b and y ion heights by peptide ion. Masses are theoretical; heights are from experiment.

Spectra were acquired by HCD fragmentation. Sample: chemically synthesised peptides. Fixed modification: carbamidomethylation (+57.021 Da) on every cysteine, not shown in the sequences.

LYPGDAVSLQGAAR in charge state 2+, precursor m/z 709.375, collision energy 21
277.15 4 b2
571.30 100 y12^2
652.83 2 y13^2
702.39 4 y7
716.36 1 b7
801.46 2 y8
1141.60 7 y12

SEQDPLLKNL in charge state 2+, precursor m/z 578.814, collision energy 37
132.10 14 y1
217.08 90 b2
246.14 31 y2
345.14 17 b3
349.23 8 y6^2
374.24 100 y3
460.17 23 b4
487.32 30 y4
557.22 8 b5
600.41 7 y5
670.30 20 b6
697.46 72 y6
783.39 15 b7
812.49 5 y7
1025.53 3 b9

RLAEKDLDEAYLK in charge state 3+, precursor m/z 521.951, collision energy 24
147.11 69 y1
260.20 21 y2
270.19 5 b2
299.69 9 b5^2
341.23 18 b3
357.20 100 b6^2
413.74 76 b7^2
423.26 10 y3
426.23 8 y7^2
470.27 66 b4
471.26 80 b8^2
483.74 9 y8^2
494.30 23 y4
535.78 18 b9^2
547.79 17 y9^2
571.30 27 b10^2
598.37 41 b5
623.34 46 y5
652.83 66 b11^2
704.37 4 y12^2
709.37 45 b12^2
713.39 12 b6
738.37 78 y6
826.48 3 b7
851.45 36 y7
941.51 2 b8
966.48 29 y8
1141.58 2 b10

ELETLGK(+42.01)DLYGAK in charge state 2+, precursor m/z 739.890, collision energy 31
147.11 6 y1
218.15 3 y2
243.13 20 b2
275.17 19 y3
372.18 8 b3
438.23 19 y4
447.24 1 y8^2
473.22 5 b4
503.78 5 y9^2
551.32 15 y5
554.31 2 y10^2
666.35 23 y6
836.45 13 y7
893.47 100 y8
1006.56 30 y9
1107.60 30 y10
1236.65 16 y11

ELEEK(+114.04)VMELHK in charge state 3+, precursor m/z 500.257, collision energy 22
147.11 11 y1
199.13 1 y3^2
243.13 14 b2
263.65 3 y4^2
284.17 6 y2
329.17 24 y5^2
372.18 7 b5^2
378.71 12 y6^2
397.26 12 y3
421.72 1 b6^2
487.24 2 b7^2
501.22 6 b4
526.30 39 y4
564.30 31 y8^2
628.82 100 y9^2
657.34 74 y5
676.83 7 b10^2
685.36 13 y10^2
743.36 2 b5
756.41 13 y6
842.43 3 b6

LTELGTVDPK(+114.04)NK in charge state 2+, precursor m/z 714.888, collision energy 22
147.11 1 y1
215.14 3 b2
261.16 2 y2
344.18 7 b3
457.27 5 b4
514.29 2 b5
543.30 2 y9^2
600.35 15 y4
607.82 8 y10^2
615.33 3 b6
658.35 4 y11^2
715.37 100 y5
814.44 7 y6
829.43 6 b8
915.49 8 y7
972.51 21 y8
1085.59 6 y9
1214.64 3 y10
1282.66 1 b11